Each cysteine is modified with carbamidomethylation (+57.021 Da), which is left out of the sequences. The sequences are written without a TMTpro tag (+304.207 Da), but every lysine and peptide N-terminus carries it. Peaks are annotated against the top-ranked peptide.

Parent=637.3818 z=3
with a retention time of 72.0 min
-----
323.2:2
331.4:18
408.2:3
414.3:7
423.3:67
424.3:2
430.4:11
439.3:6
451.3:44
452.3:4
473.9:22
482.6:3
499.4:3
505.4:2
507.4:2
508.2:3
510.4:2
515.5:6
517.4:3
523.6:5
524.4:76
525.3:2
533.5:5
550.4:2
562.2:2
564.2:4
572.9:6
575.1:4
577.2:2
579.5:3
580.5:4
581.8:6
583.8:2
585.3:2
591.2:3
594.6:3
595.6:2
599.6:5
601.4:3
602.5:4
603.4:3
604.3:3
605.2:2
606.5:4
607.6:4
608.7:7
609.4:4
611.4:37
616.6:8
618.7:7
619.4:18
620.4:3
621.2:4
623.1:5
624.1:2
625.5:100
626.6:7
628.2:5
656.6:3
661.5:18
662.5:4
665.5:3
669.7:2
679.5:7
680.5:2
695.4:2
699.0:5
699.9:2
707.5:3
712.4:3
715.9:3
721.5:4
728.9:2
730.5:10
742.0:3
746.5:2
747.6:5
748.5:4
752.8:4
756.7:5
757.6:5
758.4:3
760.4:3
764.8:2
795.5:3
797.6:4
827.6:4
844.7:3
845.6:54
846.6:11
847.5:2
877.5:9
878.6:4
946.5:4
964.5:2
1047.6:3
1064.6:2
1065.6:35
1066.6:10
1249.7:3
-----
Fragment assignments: 625.5 b9^2, 524.4 b7-18^2, 423.3 y5^2, 845.6 y5, 451.3 y1, 1065.6 b7, 473.9 y6^2 or b6-18^2, 331.4 y3^2, 661.5 y3, 846.6 y5 M+1, 1066.6 b7 M+1, 730.5 b11^2 or y4-18, 877.5 b5, 452.3 y1 M+1, 662.5 y3 M+1, 878.6 b5 M+1, 1249.7 b9, 964.5 b6, 505.4 b2
Candidate: SIWSVSTPSPIK (prob. 99%)
Modified residues: only the fixed ones; Chemical formula: C76[13C]14H146N16[15N]4O24; Theoretical neutral mass: 1909.1170 Da; Precursor error: +3.4 ppm; Explained intensity: 58%; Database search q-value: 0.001; Protein match: Ankyrin-3 (ANK3, Q12955); Position in protein: 1539-1550; Taxon: Homo sapiens; Order not shown by the fragments: S1-I2, W3-V5, P8-S9, P10-I11

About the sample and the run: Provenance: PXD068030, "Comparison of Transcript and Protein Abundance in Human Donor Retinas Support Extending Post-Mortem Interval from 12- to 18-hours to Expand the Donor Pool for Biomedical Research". The sample is from Homo sapiens. Sample conditions: material: retina (macular punch inferior to fovea); mixed in multiplex: post-mortem interval 12 h and 18 h, 7 donors; fraction: high pH fraction 34% acetonitrile. For digestion, trypsin was used. Fragmentation was carried out by CID, with Orbitrap Eclipse as the instrument. Low-resolution MS/MS; allow 0.5 m/z on fragment masses.